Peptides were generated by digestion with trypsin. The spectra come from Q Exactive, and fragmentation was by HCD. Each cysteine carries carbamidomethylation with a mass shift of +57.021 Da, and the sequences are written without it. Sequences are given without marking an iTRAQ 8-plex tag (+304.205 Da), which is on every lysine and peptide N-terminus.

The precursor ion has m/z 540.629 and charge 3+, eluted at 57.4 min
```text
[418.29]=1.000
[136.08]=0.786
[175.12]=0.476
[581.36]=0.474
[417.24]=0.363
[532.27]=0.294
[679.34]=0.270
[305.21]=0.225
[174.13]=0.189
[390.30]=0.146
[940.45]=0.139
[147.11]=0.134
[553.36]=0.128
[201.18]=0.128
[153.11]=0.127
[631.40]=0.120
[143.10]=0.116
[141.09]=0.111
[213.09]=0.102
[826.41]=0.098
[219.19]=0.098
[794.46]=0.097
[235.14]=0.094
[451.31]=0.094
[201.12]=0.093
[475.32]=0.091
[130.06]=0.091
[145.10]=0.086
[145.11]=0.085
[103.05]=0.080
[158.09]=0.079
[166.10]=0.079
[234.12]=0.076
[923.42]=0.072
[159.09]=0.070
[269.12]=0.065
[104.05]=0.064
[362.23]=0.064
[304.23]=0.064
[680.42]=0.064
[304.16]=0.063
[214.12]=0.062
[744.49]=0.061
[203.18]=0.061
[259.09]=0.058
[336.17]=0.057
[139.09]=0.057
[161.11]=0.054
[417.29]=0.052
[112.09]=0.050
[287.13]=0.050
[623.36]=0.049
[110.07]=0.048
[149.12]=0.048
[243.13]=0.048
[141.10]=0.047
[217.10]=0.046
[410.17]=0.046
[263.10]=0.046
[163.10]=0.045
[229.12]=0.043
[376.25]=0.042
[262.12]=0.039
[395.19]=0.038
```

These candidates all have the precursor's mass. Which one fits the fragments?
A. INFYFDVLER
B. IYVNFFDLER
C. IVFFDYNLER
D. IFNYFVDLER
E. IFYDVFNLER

B; IYVNFFDLER. Number of matched b and y ions: 4 for A, 11 for B, 4 for C, 5 for D and 4 for E.

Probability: 99%
Marked peaks:
| m/z | ion |
|---|---|
| 418.29 | b1 |
| 136.08 | Imm-Y |
| 175.12 | y1 |
| 581.36 | b2 |
| 417.24 | y3 |
| 532.27 | y4 |
| 679.34 | y5 |
| 390.30 | a1 |
| 940.45 | y7 |
| 553.36 | a2 |
| 826.41 | y6 |
| 794.46 | b4 |
| 201.12 | int DL-CO |
| 158.09 | y1-NH3 |
| 234.12 | int NF-CO |
| 923.42 | y7-NH3 |
| 680.42 | b3 |
| 304.16 | y2 |
| 214.12 | int VN |
| 112.09 | Imm-R-NH3 |
| 287.13 | y2-NH3 |
| 243.13 | int LE |
| 410.17 | int FFD |
| 263.10 | int FD |
| 229.12 | int DL |
| 262.12 | int NF |